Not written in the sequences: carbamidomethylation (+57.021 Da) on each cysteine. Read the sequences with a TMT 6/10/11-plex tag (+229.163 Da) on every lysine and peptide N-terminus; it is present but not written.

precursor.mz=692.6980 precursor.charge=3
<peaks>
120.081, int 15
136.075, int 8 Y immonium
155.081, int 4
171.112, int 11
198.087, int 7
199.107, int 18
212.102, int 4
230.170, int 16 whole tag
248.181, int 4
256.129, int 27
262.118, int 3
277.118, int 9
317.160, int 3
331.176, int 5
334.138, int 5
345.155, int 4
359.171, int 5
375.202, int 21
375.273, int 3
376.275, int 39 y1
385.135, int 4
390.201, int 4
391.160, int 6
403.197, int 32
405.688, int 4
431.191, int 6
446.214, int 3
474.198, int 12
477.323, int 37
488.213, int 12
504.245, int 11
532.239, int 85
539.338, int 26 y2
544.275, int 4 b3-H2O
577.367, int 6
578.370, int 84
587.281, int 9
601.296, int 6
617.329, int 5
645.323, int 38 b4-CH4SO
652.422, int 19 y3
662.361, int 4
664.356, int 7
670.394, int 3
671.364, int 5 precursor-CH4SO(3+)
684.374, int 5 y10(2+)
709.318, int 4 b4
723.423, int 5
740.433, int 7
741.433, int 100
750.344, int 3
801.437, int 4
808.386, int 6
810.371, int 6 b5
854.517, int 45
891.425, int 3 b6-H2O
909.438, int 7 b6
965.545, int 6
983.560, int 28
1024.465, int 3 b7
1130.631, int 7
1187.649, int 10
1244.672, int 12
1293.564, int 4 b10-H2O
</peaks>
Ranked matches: {"MNSM[+15.9949]TVDGETILYK": "80%", "M[+15.9949]NSMTVDGETILYK": "5%"}
Species: Oceanidesulfovibrio marinus

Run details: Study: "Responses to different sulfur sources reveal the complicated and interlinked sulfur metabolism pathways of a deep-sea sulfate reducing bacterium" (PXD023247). The sample is from Oceanidesulfovibrio marinus. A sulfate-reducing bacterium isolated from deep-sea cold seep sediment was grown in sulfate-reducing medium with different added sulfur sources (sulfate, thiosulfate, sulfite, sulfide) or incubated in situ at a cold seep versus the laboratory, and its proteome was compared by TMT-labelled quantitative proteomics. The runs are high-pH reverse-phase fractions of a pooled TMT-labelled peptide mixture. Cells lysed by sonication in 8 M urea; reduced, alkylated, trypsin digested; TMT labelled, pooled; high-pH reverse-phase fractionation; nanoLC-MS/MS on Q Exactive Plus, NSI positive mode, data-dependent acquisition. The sample: run type: fraction series; strain: CS1; material: cells. Proteins were digested with trypsin. Fragmentation was carried out by HCD, with Q Exactive Plus as the instrument.